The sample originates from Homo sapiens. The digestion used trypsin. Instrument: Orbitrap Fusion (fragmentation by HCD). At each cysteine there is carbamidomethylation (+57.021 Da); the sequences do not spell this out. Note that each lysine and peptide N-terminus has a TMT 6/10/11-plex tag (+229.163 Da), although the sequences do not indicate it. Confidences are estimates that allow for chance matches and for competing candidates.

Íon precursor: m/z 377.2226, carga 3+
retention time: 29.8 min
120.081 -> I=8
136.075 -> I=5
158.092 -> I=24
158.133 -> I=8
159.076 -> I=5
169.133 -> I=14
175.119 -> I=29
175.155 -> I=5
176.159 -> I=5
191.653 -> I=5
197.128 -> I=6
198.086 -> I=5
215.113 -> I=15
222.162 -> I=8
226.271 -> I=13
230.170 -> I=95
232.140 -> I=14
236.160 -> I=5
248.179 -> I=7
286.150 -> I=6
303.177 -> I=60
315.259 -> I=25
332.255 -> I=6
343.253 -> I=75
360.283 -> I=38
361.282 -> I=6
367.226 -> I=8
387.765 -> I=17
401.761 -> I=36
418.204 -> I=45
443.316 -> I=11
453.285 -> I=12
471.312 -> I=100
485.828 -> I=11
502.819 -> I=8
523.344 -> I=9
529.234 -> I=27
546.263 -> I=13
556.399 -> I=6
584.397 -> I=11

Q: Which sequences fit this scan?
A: IQLQDAGR
Confidence: 99%

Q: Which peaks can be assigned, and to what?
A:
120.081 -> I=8 none
136.075 -> I=5 none
158.092 -> I=24 y1-NH3
158.133 -> I=8 none
159.076 -> I=5 none
169.133 -> I=14 none
175.119 -> I=29 y1
175.155 -> I=5 none
176.159 -> I=5 none
191.653 -> I=5 none
197.128 -> I=6 none
198.086 -> I=5 none
215.113 -> I=15 y2-NH3
222.162 -> I=8 none
226.271 -> I=13 none
230.170 -> I=95 cleaved tag
232.140 -> I=14 y2
236.160 -> I=5 none
248.179 -> I=7 none
286.150 -> I=6 y3-NH3
303.177 -> I=60 y3
315.259 -> I=25 a1
332.255 -> I=6 none
343.253 -> I=75 b1
360.283 -> I=38 none
361.282 -> I=6 none
367.226 -> I=8 none
387.765 -> I=17 none
401.761 -> I=36 none
418.204 -> I=45 y4
443.316 -> I=11 a2
453.285 -> I=12 none
471.312 -> I=100 b2
485.828 -> I=11 none
502.819 -> I=8 none
523.344 -> I=9 none
529.234 -> I=27 y5-NH3
546.263 -> I=13 y5
556.399 -> I=6 a3
584.397 -> I=11 b3

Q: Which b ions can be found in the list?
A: b1, b2 and b3.

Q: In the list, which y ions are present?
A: y1, y2, y3, y4 and y5.

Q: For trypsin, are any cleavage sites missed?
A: None present.

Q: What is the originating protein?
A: Mitochondrial glutamate carrier 1 (SLC25A22, Q9H936), residues 129 to 136; number of other genes with the same peptide: 1.